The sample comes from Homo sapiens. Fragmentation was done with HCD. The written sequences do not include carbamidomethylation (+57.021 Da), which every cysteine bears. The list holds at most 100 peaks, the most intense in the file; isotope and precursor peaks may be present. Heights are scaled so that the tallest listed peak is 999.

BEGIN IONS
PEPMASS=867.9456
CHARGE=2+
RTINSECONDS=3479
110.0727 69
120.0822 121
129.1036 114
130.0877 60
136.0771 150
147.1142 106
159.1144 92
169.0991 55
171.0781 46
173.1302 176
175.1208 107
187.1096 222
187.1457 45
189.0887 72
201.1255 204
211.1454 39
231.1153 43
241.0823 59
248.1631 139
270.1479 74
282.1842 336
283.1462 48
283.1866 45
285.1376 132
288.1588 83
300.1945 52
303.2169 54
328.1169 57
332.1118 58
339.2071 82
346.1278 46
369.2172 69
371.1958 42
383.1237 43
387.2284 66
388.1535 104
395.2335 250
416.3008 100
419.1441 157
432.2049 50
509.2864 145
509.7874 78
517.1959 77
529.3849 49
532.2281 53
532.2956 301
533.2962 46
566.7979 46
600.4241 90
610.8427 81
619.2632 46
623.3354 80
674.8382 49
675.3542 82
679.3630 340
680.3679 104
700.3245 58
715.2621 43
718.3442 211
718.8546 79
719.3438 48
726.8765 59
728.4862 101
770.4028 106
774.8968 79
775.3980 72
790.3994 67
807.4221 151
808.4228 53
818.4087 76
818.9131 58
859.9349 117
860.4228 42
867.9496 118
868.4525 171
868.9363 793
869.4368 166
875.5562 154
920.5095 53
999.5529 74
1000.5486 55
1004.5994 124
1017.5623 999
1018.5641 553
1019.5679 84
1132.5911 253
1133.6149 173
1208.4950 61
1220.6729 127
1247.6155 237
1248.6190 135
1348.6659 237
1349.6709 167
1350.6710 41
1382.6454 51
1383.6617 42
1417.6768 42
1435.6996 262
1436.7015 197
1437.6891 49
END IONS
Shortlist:
1) VSLSTDDPLQFHFTK (99%)
Share of listed intensity explained: 70% | Bonds covered: 14 of 14 | Protein: AMP deaminase 2 (AMPD2, Q01433) | Position in protein: 705-719 | Neutral mass: 1733.877 Da | Order taken from the database: none
Fragment assignments: 110.07 = imm. H, 120.08 = imm. F, 129.10 = y1-H2O+, 130.09 = y1-NH3+, 147.11 = y1+, 159.11 = a2+, 169.10 = b2-H2O+, 171.08 = internal ST-H2O, 173.13 = internal SL-CO, 187.11 = b2+, 189.09 = internal ST, 201.13 = internal SL, 211.15 = internal PL, 248.16 = y2+, 270.15 = internal SLS-H2O, 282.18 = b3-H2O+, 283.19 = b3-H2O+ isotope, 285.14 = internal FH, 288.16 = internal SLS, 300.19 = b3+, 328.12 = internal DDP, 332.11 = internal TDD, 339.21 = internal PLQ, 369.22 = b4-H2O+, 387.23 = b4+, 395.23 = y3+, 419.14 = internal STDD, 432.20 = internal FHF, 509.29 = y8++, 509.79 = y8++ isotope, 532.30 = y4+, 533.30 = y4+ isotope, 566.80 = y9++, 623.34 = internal PLQFH, 674.84 = y11++, 679.36 = y5+, 680.37 = y5+ isotope, 700.32 = b7-H2O+, 770.40 = internal PLQFHF, 774.90 = y13++, 775.40 = y13++ isotope, 790.40 = y6-NH3+, 807.42 = y6+, 808.42 = y6+ isotope, 818.41 = y14++, 818.91 = y14++ isotope, 867.95 = parent++, 868.45 = parent++ isotope, 920.51 = y7+, 999.55 = y8-H2O+, 1000.55 = y8-H2O+ isotope, 1017.56 = y8+, 1018.56 = y8+ isotope, 1019.57 = y8+ 2nd isotope, 1132.59 = y9+, 1247.62 = y10+, 1248.62 = y10+ isotope, 1348.67 = y11+, 1349.67 = y11+ isotope, 1350.67 = y11+ 2nd isotope, 1417.68 = y12-H2O+, 1435.70 = y12+, 1436.70 = y12+ isotope